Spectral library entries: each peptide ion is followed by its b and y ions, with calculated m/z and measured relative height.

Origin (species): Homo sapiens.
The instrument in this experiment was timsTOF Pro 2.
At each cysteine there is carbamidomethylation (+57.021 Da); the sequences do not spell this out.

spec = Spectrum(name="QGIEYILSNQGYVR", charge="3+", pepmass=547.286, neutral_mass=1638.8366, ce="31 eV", mass_to_charge=[437.251,494.272,591.277,622.331,704.361,736.374,823.406,904.477,936.490], i=[62.7,65.7,37.3,47.3,38.5,49.1,100.0,37.9,71.6], label=["y3","y4","b5","y5","b6","y6","y7","b8","y8"])

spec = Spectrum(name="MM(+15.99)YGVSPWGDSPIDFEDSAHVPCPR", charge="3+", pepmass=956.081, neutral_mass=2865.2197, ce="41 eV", mass_to_charge=[442.146,499.168,529.255,598.236,685.268,949.921,968.400,1042.960,1091.487,1169.493,1213.047], i=[71.1,37.5,41.4,51.6,32.8,100.0,52.3,53.9,54.7,7.0,63.3], label=["b3","b4","y4","b5","b6","y17^2+","b8","y18^2+","y19^2+","b21^2+","y22^2+"])

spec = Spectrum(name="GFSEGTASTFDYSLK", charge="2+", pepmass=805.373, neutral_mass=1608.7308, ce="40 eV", mass_to_charge=[292.129,347.229,478.193,510.292,579.241,625.319,650.278,737.310,772.388,873.435,960.467,1031.504,1132.552,1189.573,1318.616,1405.648], i=[100.0,35.7,64.7,29.5,11.6,29.9,11.2,25.7,30.3,20.3,30.7,43.2,24.9,11.6,14.5,24.5], label=["b3","y3","b5","y4","b6","y5","b7","b8","y6","y7","y8","y9","y10","y11","y12","y13"])

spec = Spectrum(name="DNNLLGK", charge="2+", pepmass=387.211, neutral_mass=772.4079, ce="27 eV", mass_to_charge=[204.134,317.218,344.120,430.302,457.204,544.345,658.388], i=[53.8,100.0,26.2,39.1,32.4,43.6,32.4], label=["y2","y3","b3","y4","b4","y5","y6"])

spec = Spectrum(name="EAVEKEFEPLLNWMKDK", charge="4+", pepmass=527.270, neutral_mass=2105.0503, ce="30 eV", mass_to_charge=[262.140,354.181,411.202,521.275,524.286,572.813,686.336,707.354,710.868,775.390,821.397,833.404,934.482,962.447,1047.566,1059.499,1144.618], i=[65.8,88.3,48.3,49.2,47.5,53.3,18.3,35.0,85.8,100.0,48.3,61.7,38.3,18.3,27.5,41.7,50.8], label=["y2","y5^2+","y6^2+","y4","y8^2+","y9^2+","b6","y5","y11^2+","y12^2+","y6","b7","y7","b8","y8","b9","y9"])

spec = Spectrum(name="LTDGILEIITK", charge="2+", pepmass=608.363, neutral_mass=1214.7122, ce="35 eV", mass_to_charge=[500.271,603.371,716.455,829.539,886.561,1001.588,1102.635], i=[100.0,49.7,62.3,55.2,30.1,33.6,48.2], label=["b5","y5","y6","y7","y8","y9","y10"])

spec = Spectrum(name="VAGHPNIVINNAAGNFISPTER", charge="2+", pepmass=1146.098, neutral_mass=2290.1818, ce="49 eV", mass_to_charge=[502.262,576.289,589.294,702.378,788.441,1020.511,1091.548,1129.611], i=[62.1,100.0,58.6,47.1,48.3,79.3,46.0,41.4], label=["y4","b6","y5","y6","b8","y9","y10","b11"])

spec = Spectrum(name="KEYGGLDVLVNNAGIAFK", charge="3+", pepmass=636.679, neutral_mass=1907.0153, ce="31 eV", mass_to_charge=[365.218,417.727,431.719,467.261,478.302,488.261,523.803,535.251,535.324,594.817,606.361,648.335,651.838,715.867,720.404,763.362,834.447,862.430,933.515,975.515,1046.599,1074.583], i=[18.8,37.5,34.4,30.7,6.0,37.8,21.0,18.5,31.0,33.5,57.4,29.0,37.8,19.3,50.3,100.0,43.2,64.5,40.1,44.9,8.5,17.0], label=["y3","y8^2+","b8^2+","y9^2+","y4","b9^2+","y10^2+","b5","y5","b11^2+","y6","b6","b12^2+","b14^2+","y7","b7","y8","b8","y9","b9","y10","b10"])

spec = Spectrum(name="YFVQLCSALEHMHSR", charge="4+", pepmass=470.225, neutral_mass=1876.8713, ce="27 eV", mass_to_charge=[311.139,334.158,398.680,399.210,410.207,455.222,490.740,530.250,534.256,538.266,614.271,651.350,667.309,670.814,674.821,734.843,796.352,909.436,980.473,1067.505], i=[91.8,48.1,41.2,32.6,3.9,21.9,52.3,33.9,66.5,41.6,100.0,18.9,60.9,60.9,3.9,13.3,27.9,30.5,9.0,30.9], label=["b2","y5^2+","y6^2+","y3","b3","y7^2+","y8^2+","y4","y9^2+","b4","y10^2+","b5","y5","y11^2+","b11^2+","y12^2+","y6","y7","y8","y9"])

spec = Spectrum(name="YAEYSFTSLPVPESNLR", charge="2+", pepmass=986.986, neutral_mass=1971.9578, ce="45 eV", mass_to_charge=[364.150,489.278,527.214,614.246,715.373,761.314,814.442,862.362,911.495,949.394,1024.579,1062.478,1111.611,1159.531,1212.658,1258.599,1359.727,1446.759,1609.822], i=[69.4,59.4,27.1,65.3,64.7,43.5,20.0,34.7,100.0,32.3,14.1,37.6,39.4,47.7,5.3,41.2,44.7,5.3,5.3], label=["b3","y4","b4","b5","y6","b6","y7","b7","y8","b8","y9","b9","y10","b10","y11","b11","y12","y13","y14"])

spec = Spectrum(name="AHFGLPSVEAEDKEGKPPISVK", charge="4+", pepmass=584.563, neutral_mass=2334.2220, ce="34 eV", mass_to_charge=[209.103,320.705,356.172,413.193,526.277,541.832,543.350,599.346,640.403,663.867,699.385,710.362,763.907,784.373,809.430,813.441,825.519,856.957,905.483,938.473,954.562,990.536,1082.657,1197.684], i=[56.9,26.3,43.1,40.5,100.0,42.2,48.3,41.4,31.5,25.0,75.0,38.8,58.6,21.6,29.7,34.1,32.8,24.6,31.5,45.7,18.5,54.3,24.1,8.2], label=["b2","y6^2+","b3","b4","b5","y10^2+","y5","y11^2+","y6","y12^2+","y13^2+","b7","y14^2+","b15^2+","b8","y15^2+","y8","y16^2+","y17^2+","b9","y9","y19^2+","y10","y11"])

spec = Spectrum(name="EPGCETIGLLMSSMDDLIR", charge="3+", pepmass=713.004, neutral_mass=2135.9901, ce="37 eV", mass_to_charge=[288.203,516.314,534.247,573.197,631.341,674.245,762.381,787.329,844.351,849.413,936.445,957.435,1067.486,1070.519,1180.570,1201.559,1293.654], i=[20.2,51.6,57.5,17.6,40.4,33.5,28.7,45.2,55.3,19.2,55.3,100.0,52.1,15.4,27.7,51.1,6.9], label=["y2","y4","y9^2+","b5","y5","b6","y6","b7","b8","y7","y8","b9","y9","b10","y10","b11","y11"])